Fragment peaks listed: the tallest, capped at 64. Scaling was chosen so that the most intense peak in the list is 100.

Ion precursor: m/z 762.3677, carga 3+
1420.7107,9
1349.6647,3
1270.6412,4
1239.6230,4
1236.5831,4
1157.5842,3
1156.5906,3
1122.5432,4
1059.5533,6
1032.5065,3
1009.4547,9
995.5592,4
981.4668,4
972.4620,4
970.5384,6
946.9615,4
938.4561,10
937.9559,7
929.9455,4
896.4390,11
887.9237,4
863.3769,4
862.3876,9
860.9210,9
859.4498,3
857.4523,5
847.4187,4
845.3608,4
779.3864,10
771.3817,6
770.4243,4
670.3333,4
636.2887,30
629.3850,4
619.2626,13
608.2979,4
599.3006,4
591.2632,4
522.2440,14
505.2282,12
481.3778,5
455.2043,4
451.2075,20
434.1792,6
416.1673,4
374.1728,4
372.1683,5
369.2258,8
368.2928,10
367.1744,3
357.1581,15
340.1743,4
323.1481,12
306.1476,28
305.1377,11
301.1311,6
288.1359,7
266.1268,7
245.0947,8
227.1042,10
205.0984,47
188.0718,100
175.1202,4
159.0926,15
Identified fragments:
- y1 +W, 205.0984
- y2 +T, 306.1476
- b3 +ANH, 323.1481
- b4 +Q, 451.2075
- b5 +A, 522.2440
- b6 +N, 636.2887
- b7^2 +P, 367.1744
- b8 +E, 862.3876
- b9 +F, 1009.4547
- b9^2, 505.2282
- b10 +L, 1122.5432
- b11 +N, 1236.5831
- b12 +L, 1349.6647
- b13 +A, 1420.7107
- b14^2 +H, 779.3864
- b15^2 +Y, 860.9210
- b16^2 +A, 896.4390
- b17^2 +T, 946.9615
- y2-H2O, 288.1359
- b3-H2O, 305.1377
- b4-NH3, 434.1792
- b6-NH3, 619.2626
- b8-NH3, 845.3608
- b16-NH3^2, 887.9237
- b17-H2O^2, 937.9559
- b17-NH3^2, 938.4561
- b18-H2O^2, 981.4668
- a6, 608.2979
- internal PE, 227.1042
- internal HQ, 266.1268
- internal HY, 301.1311
- internal AHY, 372.1683
- internal PEF, 374.1728
- immonium W, 159.0926
What it could be: {"ANHQANPEFLNLAHYATSTW": "99%"}
Mods: none; Elemental formula: C103H145N29O31; Calculated monoisotopic mass: 2284.0661 Da; Precursor error: +6.6 ppm; Share of listed intensity explained: 59%; Measured neutral mass: 2284.081 Da; Residues whose order the peaks leave open: A1-H3

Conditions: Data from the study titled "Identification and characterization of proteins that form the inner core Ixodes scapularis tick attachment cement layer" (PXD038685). Organisms in this study: Ixodes scapularis and Oryctolagus cuniculus. Enzymatic digestion was performed using trypsin. The mass spectrometer was Q Exactive HF.